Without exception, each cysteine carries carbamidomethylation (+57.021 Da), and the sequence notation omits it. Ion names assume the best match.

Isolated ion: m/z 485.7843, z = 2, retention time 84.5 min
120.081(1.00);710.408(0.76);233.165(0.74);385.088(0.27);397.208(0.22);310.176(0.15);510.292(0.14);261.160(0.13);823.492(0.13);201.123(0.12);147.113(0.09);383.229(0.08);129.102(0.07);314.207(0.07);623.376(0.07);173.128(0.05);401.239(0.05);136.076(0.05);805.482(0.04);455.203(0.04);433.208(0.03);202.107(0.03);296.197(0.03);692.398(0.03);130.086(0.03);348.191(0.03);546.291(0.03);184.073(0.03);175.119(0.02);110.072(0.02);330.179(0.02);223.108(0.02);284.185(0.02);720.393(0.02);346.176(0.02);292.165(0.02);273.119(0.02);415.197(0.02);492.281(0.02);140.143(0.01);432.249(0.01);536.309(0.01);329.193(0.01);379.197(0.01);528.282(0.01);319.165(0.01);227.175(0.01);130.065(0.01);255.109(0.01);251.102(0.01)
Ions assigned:
- y(1) +K, 147.113
- y(2) +Y, 310.176
- y(3) +S, 397.208
- y(4) +L, 510.292
- y(5) +L, 623.376
- y(6) +S, 710.408
- y(7) +L, 823.492
- b(2) +FL, 261.160
- b(3) +S, 348.191
- y(1)-H2O, 129.102
- y(1)-NH3, 130.086
- y(2)-H2O, 292.165
- y(3)-H2O, 379.197
- y(4)-H2O, 492.281
- y(6)-H2O, 692.398
- y(7)-H2O, 805.482
- b(3)-H2O, 330.179
- a(2), 233.165
- int. LS-CO, 173.128
- int. LS, 201.123
- int. SY-CO, 223.108
- int. LL, 227.175
- int. SY, 251.102
- int. LSL-H2O, 296.197
- int. LSL, 314.207
- int. SLLS, 401.239
- imm F, 120.081
- imm Y, 136.076
Best candidate: FLSLLSYK - 99%
Mods: none; Calculated mass: 969.5535 Da; Error: +0.5 ppm; Share of listed intensity explained: 85%; Backbone bonds with an ion: 7 of 7; Residues whose order the peaks leave open: none

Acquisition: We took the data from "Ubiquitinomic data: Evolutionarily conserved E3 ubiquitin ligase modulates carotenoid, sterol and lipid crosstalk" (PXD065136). The sample analysed here came from Phaffia rhodozyma. Conditions of this sample: strain: CBS 6938; genotype: wild type; material: cells; time: 12 h culture; extract: K-ε-GG ubiquitin remnant peptide enrichment. Proteolysis: trypsin. For these measurements the instrument was Q Exactive HF-X and fragmentation was done by HCD.